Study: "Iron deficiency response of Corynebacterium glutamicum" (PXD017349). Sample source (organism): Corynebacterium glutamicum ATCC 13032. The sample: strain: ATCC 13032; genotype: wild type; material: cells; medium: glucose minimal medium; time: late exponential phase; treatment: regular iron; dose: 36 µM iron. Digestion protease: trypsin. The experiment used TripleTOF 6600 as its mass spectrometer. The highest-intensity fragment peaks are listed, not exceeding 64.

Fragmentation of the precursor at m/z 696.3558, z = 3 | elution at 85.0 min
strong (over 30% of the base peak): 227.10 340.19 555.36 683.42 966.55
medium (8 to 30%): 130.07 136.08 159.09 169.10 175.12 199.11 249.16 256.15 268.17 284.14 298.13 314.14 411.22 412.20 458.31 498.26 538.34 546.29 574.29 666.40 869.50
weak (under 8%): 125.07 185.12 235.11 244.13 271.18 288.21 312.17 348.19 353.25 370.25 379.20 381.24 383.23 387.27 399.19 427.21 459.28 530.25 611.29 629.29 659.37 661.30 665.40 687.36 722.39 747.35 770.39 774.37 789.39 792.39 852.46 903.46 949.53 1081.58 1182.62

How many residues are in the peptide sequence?
A total of 18 residues.

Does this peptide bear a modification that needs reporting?
No, none to report.

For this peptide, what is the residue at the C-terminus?
R = arginine.

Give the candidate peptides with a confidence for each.
* MSPELAYLTDPWQPAVLR, probability 99%

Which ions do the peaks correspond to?
136.08 [imm(Y)], 159.09 [imm(W)], 169.10 [internal PA], 175.12 [y1], 199.11 [internal PE-28], 227.10 [internal PE], 235.11 [internal AY], 256.15 [internal PW-28], 268.17 [internal PAV], 271.18 [y2-17], 284.14 [internal PW], 340.19 [internal PEL], 348.19 [internal LAY], 370.25 [y3-17], 387.27 [y3], 411.22 [internal PELA], 458.31 [y4], 538.34 [y5-17], 555.36 [y5], 574.29 [internal PELAY], 611.29 [b6-18], 629.29 [b6], 666.40 [y6-17], 683.42 [y6], 852.46 [y7-17], 869.50 [y7], 949.53 [y8-17], 966.55 [y8], 1081.58 [y9], 1182.62 [y10]

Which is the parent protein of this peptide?
Phosphoenolpyruvate-protein phosphotransferase (Cgl1933, Q8NP83), residues 461 to 478.

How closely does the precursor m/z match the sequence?
Referenced to the computed m/z of 696.3592, the error is -4.9 ppm.

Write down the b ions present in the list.
b6.

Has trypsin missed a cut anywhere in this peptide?
No missed sites.